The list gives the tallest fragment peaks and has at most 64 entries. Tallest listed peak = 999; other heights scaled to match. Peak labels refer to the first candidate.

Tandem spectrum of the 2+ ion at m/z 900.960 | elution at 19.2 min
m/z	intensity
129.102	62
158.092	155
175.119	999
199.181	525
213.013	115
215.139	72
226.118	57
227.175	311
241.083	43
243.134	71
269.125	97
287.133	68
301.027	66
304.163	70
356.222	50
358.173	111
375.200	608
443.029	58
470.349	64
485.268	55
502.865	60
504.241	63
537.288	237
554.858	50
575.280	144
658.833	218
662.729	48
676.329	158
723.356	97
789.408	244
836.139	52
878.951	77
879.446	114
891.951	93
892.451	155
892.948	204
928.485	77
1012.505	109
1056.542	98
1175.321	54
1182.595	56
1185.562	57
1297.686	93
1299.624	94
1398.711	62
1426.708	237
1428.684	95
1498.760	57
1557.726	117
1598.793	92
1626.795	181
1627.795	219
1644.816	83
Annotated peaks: 158.09 is y(1)-17 | 175.12 is y(1) | 199.18 is a(2) | 215.14 is LT internal | 227.18 is b(2) | 243.13 is LE internal | 287.13 is y(2)-17 | 304.16 is y(2) | 356.22 is b(3) | 358.17 is y(3)-17 | 375.20 is y(3) | 485.27 is b(4) | 504.24 is y(4) | 537.29 is y(9)^2+ | 575.28 is y(5) | 658.83 is y(11)^2+ | 676.33 is y(6) | 723.36 is y(12)^2+ | 789.41 is y(7) | 891.95 is prec-18^2+ | 892.45 is prec-17^2+ | 892.95 is prec-17^2+ isotope | 928.49 is y(8)-17 | 1012.51 is b(8) | 1056.54 is y(9)-17 | 1297.69 is b(11) | 1299.62 is y(11)-17 | 1426.71 is b(12) | 1428.68 is y(12)-17 | 1557.73 is y(13)-17 | 1626.80 is b(14) | 1627.80 is b(14) isotope
Sequences that fit:
1. LLEENEQRLTAEAER: 99%
Formula: C74H125N23O29
Calculated monoisotopic mass: 1799.9014 Da
Residues the ladder does not order: N5-E6, Q7-R8

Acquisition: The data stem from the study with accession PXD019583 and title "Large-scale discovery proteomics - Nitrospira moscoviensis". The material is from Nitrospira moscoviensis. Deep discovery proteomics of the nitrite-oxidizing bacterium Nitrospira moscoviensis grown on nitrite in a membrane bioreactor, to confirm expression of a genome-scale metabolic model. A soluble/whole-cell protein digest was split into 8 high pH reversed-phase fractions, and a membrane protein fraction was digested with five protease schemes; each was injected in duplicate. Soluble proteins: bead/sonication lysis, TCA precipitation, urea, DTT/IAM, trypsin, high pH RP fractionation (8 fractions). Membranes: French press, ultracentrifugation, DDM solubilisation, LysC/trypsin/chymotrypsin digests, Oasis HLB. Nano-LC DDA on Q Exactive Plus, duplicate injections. Recorded for this sample: strain: M-1; genome: NZ_CP011801.1; material: cells; medium: NOB mineral salts medium with nitrite; setting: membrane bioreactor, steady state; extract: membrane protein fraction (DDM solubilised). The protease used was trypsin.